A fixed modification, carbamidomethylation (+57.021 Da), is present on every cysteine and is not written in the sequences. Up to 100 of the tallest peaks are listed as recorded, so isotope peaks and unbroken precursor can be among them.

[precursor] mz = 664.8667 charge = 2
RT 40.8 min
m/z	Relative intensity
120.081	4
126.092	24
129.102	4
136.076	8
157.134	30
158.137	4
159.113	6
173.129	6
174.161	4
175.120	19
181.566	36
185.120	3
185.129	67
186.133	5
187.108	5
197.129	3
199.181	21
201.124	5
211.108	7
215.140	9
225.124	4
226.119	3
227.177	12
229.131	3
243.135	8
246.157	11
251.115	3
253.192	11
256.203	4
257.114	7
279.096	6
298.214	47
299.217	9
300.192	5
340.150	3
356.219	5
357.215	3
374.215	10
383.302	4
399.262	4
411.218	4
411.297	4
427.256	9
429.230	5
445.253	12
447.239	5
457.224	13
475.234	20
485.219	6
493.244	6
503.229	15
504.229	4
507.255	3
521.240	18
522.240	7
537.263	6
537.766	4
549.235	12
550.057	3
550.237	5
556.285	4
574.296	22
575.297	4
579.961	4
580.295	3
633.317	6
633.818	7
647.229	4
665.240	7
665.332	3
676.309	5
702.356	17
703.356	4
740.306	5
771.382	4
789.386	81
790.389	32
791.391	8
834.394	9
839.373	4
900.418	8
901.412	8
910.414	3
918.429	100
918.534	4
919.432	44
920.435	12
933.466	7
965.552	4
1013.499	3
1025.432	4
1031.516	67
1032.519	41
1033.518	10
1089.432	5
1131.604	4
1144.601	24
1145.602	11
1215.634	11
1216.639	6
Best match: IALLESQEAQAR
Assignment confidence: confident, 99%
Modified residues: none
Elemental formula: C56H97N17O20
Share of listed intensity explained: 67%
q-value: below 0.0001
From protein: Ubiquitin ligase complex F-box protein UFO1 (UFO1, Q04511)
Protein positions: 524-535
Species: Saccharomyces cerevisiae
Observed mass: 1327.719 Da
Peak identities: 175.12 y1 +R, 246.16 y2 +A, 374.22 y3 +Q, 445.25 y4 +A, 574.30 y5 +E, 702.36 y6 +Q, 789.39 y7 +S, 918.43 y8 +E, 1031.52 y9 +L, 1144.60 y10 +L, 1215.63 y11 +A, 185.13 b2 +IA, 298.21 b3 +L, 411.30 b4 +L, 229.13 y2-17, 556.29 y5-18, 771.38 y7-18, 900.42 y8-18, 1013.50 y9-18, 507.26 y9-18(2+), 157.13 a2, 383.30 a4, 199.18 internal-LL-28, 215.14 internal-LE-28, 225.12 internal-LE-18, 227.18 internal-LL, 243.14 internal-LE, 356.22 internal-LLE, 427.26 internal-ALLE, 158.14 a2 iso1, 186.13 b2 iso1, 299.22 b3 iso1, 575.30 y5 iso1, 703.36 y6 iso1, 790.39 y7 iso1, 791.39 y7 iso2, 919.43 y8 iso1, 920.44 y8 iso2, 1032.52 y9 iso1, 1033.52 y9 iso2, 1145.60 y10 iso1, 1216.64 y11 iso1

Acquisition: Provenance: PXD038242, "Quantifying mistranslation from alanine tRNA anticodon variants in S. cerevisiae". The sample was taken from Saccharomyces cerevisiae. Experimental condition: material: cells; medium: medium lacking leucine and uracil. The digest was prepared with trypsin. Fragment spectra were generated by HCD and measured on Orbitrap Eclipse.